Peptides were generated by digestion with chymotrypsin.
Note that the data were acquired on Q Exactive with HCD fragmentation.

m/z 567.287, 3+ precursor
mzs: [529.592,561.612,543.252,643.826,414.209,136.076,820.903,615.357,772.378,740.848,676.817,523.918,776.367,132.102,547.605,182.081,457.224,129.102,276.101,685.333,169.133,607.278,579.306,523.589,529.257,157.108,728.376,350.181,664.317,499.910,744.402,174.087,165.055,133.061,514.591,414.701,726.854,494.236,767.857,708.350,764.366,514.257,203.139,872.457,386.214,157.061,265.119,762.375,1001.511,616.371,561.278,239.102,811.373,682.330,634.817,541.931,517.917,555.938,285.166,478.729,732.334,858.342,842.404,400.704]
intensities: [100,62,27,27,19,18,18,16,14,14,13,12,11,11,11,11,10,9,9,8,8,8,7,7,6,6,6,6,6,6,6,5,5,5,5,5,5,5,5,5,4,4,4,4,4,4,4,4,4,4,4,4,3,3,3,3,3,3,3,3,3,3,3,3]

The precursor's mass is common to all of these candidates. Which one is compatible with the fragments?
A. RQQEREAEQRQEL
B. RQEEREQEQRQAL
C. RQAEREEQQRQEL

RQEEREQEQRQAL, labeled B.

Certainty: 99%
Ions assigned: [(132.10, "y1+"), (203.14, "y2+"), (615.36, "y5+"), (744.40, "y6+"), (872.46, "y7+"), (1001.51, "y8+"), (579.31, "y9++"), (643.83, "y10++"), (708.35, "y11++"), (772.38, "y12++"), (285.17, "b2+"), (414.21, "b3+"), (543.25, "b4+"), (350.18, "b5++"), (414.70, "b6++"), (478.73, "b7++"), (607.28, "b9++"), (685.33, "b10++"), (634.82, "y10-H2O++"), (682.33, "b5-NH3+"), (811.37, "b6-NH3+"), (676.82, "b10-NH3++"), (740.85, "b11-NH3++"), (776.37, "b12-NH3++"), (386.21, "a3+"), (561.28, "precursor-H2O+++"), (561.61, "precursor-NH3+++")]